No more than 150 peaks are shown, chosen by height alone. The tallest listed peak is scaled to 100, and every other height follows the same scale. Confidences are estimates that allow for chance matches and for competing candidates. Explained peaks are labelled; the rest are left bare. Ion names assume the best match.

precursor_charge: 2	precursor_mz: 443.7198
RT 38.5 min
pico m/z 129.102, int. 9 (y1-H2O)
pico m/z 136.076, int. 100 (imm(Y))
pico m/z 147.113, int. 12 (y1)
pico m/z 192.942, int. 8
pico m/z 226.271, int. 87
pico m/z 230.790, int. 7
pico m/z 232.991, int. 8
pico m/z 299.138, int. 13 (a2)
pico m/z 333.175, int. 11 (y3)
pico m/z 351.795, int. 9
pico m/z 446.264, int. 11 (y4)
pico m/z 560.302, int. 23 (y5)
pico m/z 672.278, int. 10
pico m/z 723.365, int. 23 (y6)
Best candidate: YYNLGEK
Confidence: almost certain, 99%
Mods: none | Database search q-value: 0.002 | Stretches of unproven order: G5-E6

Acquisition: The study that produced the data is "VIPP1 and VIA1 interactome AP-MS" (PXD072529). The study's record names Synechocystis sp. PCC 6803 and Chlamydomonas reinhardtii. Sample details: extract: co-immunoprecipitation eluate, in-gel trypsin digest. The proteins underwent trypsin digestion. Note that fragmentation was by HCD.